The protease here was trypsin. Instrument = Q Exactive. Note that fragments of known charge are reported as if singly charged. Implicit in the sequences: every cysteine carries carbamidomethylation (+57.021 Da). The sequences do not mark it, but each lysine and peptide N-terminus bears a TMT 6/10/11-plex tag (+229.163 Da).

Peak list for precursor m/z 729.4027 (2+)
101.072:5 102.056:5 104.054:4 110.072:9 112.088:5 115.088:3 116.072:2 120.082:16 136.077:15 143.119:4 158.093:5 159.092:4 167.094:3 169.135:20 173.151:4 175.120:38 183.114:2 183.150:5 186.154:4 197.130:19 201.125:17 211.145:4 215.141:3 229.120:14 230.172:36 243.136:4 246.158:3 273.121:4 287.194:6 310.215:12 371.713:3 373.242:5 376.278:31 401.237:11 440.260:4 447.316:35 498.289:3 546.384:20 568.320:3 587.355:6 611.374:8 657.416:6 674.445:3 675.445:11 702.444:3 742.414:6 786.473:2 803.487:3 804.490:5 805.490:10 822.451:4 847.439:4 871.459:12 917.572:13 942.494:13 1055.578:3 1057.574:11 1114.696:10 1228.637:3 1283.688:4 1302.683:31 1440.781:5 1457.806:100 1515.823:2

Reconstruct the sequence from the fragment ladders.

The precursor ion (m/z 729.4027, charge 2+) has a neutral mass of 1456.791 Da.

For the y series, read from the C-terminus and start from water plus a proton (19.018):
y1 175.120: +156.102 = R
y ion 587.355: +412.235 = residues left unassigned
y ion 847.439: +260.084 = a mass that would fit E + M
y ion 1057.574: +210.135 = a mass that would fit L/I + P
Between the last y ion and the whole peptide (MH+): 400.22 = a mass that would fit G + N, after taking off the terminal +229.16

For the b series, read from the N-terminus and start from a proton (1.007):
b1 287.194: +286.187 = G with the terminal +229.16
b2 401.237: +114.043 = N
b3 498.289: +97.052 = P
b4 611.374: +113.085 = L/I
b5 742.414: +131.040 = M
b6 871.459: +129.045 = E
b7 942.494: +71.035 = A
b8 1055.578: +113.084 = L/I
b10 1283.688: +228.110 = a mass that would fit D + L/I, or E + V, or M + P
What remains between the final b ion and the whole peptide (MH+, less water)? 156.10 = R

Putting the steps together: GNPLMEAL<gap 228.110>R. This is not a full sequence. Mass does not tell L from I, so L stands for either.

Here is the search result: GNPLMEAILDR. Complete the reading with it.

Gap 228.110 -> LD (228.111)
The whole peptide comes to 1456.791 Da, against 1456.791 measured.

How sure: very high, 99%
Assignments:
ion	m/z
y1 +R	175.120
y5	587.355
y7 +ME	847.439
y9 +PL	1057.574
b1 +G	287.194
b2 +N	401.237
b3 +P	498.289
b4 +L	611.374
b5 +M	742.414
b6 +E	871.459
b7 +A	942.494
b8 +I	1055.578
b10 +LD	1283.688
y1-NH3	158.093
y2-NH3	273.121
a2	373.242
precursor	1457.806
imm(E)	102.056
imm(M)	104.054
imm(R-NH3)	112.088
whole tag	230.172